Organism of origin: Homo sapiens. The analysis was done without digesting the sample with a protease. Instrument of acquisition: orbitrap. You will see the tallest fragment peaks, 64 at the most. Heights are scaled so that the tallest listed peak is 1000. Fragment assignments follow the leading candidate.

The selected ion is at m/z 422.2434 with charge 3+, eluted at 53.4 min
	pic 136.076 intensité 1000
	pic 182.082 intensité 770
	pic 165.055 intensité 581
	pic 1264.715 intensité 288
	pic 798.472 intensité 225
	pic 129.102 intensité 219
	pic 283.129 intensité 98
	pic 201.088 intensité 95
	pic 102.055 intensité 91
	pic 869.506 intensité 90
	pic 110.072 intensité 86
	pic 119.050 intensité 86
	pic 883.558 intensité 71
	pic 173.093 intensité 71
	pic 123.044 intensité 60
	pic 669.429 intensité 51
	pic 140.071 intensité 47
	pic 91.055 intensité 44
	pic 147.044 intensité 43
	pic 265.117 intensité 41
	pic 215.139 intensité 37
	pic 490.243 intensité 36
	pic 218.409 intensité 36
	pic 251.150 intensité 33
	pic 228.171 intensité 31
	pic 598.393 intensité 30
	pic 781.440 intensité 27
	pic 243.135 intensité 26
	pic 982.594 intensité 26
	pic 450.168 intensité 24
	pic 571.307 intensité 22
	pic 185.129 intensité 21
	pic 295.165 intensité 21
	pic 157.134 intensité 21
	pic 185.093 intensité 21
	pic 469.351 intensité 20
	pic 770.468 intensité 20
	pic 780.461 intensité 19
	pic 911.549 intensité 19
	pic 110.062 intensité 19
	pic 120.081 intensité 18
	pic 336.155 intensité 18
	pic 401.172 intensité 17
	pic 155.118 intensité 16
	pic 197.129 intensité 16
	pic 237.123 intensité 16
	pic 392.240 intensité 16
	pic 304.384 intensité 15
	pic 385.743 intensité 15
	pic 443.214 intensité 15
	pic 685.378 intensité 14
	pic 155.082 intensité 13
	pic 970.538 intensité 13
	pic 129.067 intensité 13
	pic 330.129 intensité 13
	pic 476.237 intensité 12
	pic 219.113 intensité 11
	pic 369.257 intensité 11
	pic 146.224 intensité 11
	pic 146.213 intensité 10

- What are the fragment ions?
  182.082 (y1 +Y) | 283.129 (y2 +T) | 228.171 (b2 +KV) | 469.351 (b4 +KL) | 598.393 (b5 +E) | 669.429 (b6 +A) | 798.472 (b7 +E) | 911.549 (b8 +I) | 982.594 (b9 +A) | 265.117 (y2-H2O) | 336.155 (y3-H2O) | 780.461 (b7-H2O) | 781.440 (b7-NH3) | 883.558 (a8) | 1264.715 (prec) | 155.082 (internal AT-H2O) | 157.134 (internal IA-CO) | 173.093 (internal AT) | 185.129 (internal IA) | 201.088 (internal EA) | 215.139 (internal LE-CO) | 243.135 (internal LE) | 330.129 (internal EAE) | 443.214 (internal LEAE) | 102.055 (immonium E) | 136.076 (immonium Y)

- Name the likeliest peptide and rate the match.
  KVKLEAEIATY (99%)